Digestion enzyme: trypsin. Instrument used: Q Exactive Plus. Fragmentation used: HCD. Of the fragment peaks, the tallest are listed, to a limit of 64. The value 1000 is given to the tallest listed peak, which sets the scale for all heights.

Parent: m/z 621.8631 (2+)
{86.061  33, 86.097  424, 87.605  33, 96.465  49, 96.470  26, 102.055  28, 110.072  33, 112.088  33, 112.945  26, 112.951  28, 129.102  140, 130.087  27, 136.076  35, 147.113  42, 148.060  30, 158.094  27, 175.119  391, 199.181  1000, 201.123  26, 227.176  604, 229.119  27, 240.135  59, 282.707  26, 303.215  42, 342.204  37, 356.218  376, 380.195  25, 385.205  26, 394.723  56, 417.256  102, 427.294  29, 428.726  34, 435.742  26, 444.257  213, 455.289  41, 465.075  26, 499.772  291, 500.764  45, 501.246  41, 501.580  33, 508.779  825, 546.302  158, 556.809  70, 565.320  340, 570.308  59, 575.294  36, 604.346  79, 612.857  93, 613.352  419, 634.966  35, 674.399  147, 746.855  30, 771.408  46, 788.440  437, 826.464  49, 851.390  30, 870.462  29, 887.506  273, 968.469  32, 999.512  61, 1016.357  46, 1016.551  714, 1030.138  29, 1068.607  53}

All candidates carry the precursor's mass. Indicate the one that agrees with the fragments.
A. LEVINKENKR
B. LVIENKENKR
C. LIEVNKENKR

Candidate C, LIEVNKENKR. Matching b and y ions: 12 for A, 11 for B and 17 for C.

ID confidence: 0.99
Ion assignments: 175.119 [y1] | 303.215 [y2] | 417.256 [y3] | 546.302 [y4] | 674.399 [y5] | 788.440 [y6] | 394.723 [y6++] | 887.506 [y7] | 444.257 [y7++] | 1016.551 [y8] | 508.779 [y8++] | 565.320 [y9++] | 227.176 [b2] | 356.218 [b3] | 455.289 [b4] | 826.464 [b7] | 1068.607 [b9] | 158.094 [y1-NH3] | 771.408 [y6-NH3] | 435.742 [y7-NH3++] | 499.772 [y8-H2O++] | 556.809 [y9-NH3++] | 199.181 [a2] | 427.294 [a4] | 612.857 [precursor-H2O++] | 613.352 [precursor-NH3++] | 201.123 [int. EV-CO] | 229.119 [int. EV] | 342.204 [int. IEV] | 86.097 [Imm-L/I] | 102.055 [Imm-E] | 112.088 [Imm-R-NH3]